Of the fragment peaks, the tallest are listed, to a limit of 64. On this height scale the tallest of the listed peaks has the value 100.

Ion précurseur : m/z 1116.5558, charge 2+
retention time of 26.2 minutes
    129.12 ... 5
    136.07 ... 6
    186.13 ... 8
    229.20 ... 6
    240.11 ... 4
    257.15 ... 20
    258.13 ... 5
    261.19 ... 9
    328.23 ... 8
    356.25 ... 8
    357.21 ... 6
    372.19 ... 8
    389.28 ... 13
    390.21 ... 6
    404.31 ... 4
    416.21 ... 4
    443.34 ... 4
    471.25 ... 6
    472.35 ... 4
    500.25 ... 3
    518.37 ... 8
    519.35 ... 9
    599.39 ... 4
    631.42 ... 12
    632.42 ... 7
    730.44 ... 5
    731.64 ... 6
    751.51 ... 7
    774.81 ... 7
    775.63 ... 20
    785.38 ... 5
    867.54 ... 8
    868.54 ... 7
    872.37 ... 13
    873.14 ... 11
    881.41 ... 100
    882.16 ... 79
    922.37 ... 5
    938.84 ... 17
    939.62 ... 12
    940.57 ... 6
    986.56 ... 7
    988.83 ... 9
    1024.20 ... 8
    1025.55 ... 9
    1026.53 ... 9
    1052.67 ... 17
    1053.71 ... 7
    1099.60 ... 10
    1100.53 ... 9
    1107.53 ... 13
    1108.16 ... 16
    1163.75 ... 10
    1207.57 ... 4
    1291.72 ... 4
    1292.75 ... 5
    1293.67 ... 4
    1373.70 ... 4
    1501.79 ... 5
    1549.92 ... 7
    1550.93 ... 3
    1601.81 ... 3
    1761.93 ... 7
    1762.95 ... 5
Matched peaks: y3 +EQK (404.31) | y10 (1207.57) | y16^2 (986.56) | b2 +M(+15.99)I (261.19) | b3 +K (389.28) | b4 +E (518.37) | b8 (1025.55) | y1-H2O (129.12) | y2-H2O (257.15) | b3-NH3 (372.19) | b4-H2O (500.25) | b10-H2O (1163.75) | a6 (731.64) | Y immonium (136.07)
Top hit: M(+15.99)IKEKLCYVGYNIEQEQK (fairly confident, 85%) / GGAAVDPDSGLEHSAHVLEKGGK as its M+1 isotope (doubtful, 5%)
The evidence is split between these peptides.
Modified residues: oxidation on M1
Chemical formula: C98H158N24O31S2
Calculated mass: 2231.0966 Da
Precursor mass error: +0.2 ppm
Share of listed intensity explained: 17%
Cleavages seen: 5 of 17
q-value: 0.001

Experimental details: In terms of species, the sample is from Homo sapiens. The sample: strain: HEK293T; material: cells; extract: GFP-Trap immunoprecipitate, on-bead tryptic digest. The protein sample was treated with trypsin for digestion. Fragmentation was carried out by HCD, with Orbitrap Fusion as the instrument. Fragment m/z values are accurate only to about 0.5.